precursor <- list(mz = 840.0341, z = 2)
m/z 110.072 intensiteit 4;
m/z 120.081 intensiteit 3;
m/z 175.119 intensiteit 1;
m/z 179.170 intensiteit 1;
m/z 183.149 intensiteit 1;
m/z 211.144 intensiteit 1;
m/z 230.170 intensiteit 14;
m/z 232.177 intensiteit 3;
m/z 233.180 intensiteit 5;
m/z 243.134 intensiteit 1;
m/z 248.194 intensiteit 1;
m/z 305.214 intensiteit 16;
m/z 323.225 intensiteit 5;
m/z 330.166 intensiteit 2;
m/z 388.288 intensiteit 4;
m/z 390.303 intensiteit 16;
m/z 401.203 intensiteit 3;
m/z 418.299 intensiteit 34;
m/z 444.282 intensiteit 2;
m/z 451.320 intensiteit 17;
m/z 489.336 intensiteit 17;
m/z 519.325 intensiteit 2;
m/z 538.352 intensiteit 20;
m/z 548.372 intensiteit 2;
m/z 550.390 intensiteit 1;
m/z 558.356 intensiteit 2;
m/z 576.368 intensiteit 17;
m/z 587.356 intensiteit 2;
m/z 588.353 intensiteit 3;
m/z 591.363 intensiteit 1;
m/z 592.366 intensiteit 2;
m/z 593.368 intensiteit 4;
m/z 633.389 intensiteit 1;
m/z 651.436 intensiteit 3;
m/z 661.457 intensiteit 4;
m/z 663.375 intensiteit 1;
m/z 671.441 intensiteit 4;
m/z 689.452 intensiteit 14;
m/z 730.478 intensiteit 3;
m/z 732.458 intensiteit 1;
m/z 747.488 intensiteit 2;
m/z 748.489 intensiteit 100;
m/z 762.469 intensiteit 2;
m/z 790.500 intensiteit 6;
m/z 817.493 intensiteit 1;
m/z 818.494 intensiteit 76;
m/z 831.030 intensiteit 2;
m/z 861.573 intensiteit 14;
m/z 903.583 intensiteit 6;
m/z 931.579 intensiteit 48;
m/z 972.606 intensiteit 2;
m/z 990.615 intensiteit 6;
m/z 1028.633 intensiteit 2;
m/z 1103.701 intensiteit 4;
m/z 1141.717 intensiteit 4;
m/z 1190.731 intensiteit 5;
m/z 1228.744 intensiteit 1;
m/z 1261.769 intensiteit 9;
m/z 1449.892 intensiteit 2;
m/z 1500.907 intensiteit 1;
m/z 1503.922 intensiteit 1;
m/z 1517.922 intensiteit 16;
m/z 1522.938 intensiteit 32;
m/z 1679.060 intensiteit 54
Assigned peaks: y_1 +K[TMTpro] at 451.32; y_2 +S at 538.35; y_3 +L at 651.44; y_4 +P at 748.49; y_5 +I at 861.57; y_6 +E at 990.62; y_7 +L at 1103.70; y_8 +S at 1190.73; y_9 +A at 1261.77; b_1 +[TMTpro]-I at 418.30; b_2 +A at 489.34; b_3 +S at 576.37; b_4 +L at 689.45; b_5 +E at 818.49; b_6 +I at 931.58; b_7 +P at 1028.63; b_8 +L at 1141.72; b_9 +S at 1228.74; y_4-H2O at 730.48; y_6-H2O at 972.61; y_8-NH3(2+) at 587.36; b_3-H2O at 558.36; b_4-H2O at 671.44; a_1 at 390.30; a_3 at 548.37; a_4 at 661.46; a_5 at 790.50; a_6 at 903.58; parent-H2O(2+) at 831.03; parent at 1679.06; int. IP-CO at 183.15; int. IP at 211.14; int. LE at 243.13; int. SLE at 330.17; int. ASLE at 401.20; whole tag at 305.21
ID: [TMTpro]-IASLEIPLSK[TMTpro]
Certainty: 0.99
Mods: a TMTpro tag on the N-terminus and a TMTpro tag on K10 | Chemical formula: C65[13C]14H137N13[15N]4O21 | Error: +0.6 ppm | Cleavages seen: 9 of 9 | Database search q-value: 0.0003 | Protein match: Titin (TTN, A0A9F5I8Y1) | Residues: 4935-4944 | Organism: Python bivittatus | Measured neutral mass: 1678.054 Da | Order not shown by the fragments: none

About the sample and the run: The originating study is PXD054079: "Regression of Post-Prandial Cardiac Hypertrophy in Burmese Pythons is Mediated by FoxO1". The biological source of the sample is Python bivittatus. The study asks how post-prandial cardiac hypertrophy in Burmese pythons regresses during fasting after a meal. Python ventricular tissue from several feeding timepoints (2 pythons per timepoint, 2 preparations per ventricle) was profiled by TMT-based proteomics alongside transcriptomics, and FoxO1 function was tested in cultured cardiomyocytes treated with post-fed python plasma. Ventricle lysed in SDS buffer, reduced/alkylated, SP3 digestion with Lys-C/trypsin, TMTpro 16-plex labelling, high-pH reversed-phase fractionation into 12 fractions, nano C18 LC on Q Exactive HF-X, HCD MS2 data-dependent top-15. Conditions of this sample: material: heart ventricle tissue; mixed: pooled feeding timepoints (TMT multiplex). Digestion enzyme: trypsin. Measurements were performed with Q Exactive HF-X as the instrument. These are deconvoluted peaks, so an ion of higher charge, the precursor included, can appear at its 1+ m/z.